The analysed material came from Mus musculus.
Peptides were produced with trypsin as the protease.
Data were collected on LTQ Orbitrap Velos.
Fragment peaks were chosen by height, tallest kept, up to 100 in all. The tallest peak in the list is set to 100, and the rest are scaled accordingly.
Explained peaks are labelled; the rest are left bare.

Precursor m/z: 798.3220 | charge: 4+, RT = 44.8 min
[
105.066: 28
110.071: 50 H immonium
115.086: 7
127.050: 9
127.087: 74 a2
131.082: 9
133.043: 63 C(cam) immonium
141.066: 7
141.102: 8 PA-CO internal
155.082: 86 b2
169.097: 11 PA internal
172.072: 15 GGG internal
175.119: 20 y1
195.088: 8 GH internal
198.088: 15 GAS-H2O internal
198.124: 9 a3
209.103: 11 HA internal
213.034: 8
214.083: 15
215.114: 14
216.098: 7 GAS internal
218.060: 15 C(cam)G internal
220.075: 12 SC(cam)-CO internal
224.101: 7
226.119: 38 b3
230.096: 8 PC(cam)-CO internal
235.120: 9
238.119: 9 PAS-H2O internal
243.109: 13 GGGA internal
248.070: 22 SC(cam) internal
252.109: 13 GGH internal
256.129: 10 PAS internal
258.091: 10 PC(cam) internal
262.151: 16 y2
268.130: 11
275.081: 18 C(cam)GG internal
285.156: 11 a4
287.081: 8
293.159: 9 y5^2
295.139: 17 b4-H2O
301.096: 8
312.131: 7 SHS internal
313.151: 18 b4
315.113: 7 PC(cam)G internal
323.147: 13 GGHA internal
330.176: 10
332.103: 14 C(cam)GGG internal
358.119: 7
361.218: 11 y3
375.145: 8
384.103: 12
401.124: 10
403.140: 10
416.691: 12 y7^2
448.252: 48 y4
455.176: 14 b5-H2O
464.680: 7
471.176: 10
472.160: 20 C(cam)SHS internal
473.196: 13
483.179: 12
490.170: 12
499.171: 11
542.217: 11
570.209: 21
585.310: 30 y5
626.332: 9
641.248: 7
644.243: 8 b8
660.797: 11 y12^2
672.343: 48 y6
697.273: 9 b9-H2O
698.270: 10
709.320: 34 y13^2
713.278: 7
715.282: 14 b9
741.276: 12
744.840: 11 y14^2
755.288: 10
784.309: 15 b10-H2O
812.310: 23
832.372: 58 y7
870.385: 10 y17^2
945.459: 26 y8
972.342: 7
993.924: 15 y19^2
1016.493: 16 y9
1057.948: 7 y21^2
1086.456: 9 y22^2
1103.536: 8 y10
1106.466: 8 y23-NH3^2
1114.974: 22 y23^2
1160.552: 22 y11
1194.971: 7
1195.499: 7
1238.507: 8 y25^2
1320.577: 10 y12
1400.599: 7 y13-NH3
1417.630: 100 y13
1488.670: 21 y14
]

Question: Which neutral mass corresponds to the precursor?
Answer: 3189.259 Da [(m/z − 1.00728) × 4].

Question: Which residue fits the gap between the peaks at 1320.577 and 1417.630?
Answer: Between the peaks lies a gap of 97.053, matching proline (P), for which the residue mass is 97.053.

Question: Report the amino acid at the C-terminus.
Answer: It is arginine (R).

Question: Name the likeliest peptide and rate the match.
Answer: GPASC(cam)GGGASC(cam)GGGASC(cam)GGHAPC(cam)GSALC(cam)SHSVSR
Certainty: 99%
Alternative assignments: none in contention

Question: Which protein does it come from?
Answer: Tektin-5 (Tekt5, G5E8A8), residues 515 to 548.

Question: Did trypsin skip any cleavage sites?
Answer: Zero.

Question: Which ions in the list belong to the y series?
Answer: y1, y2, y3, y4, y5, y6, y7, y8, y9, y10, y11, y12, y13, y14, y17, y19, y21, y22, y23 and y25.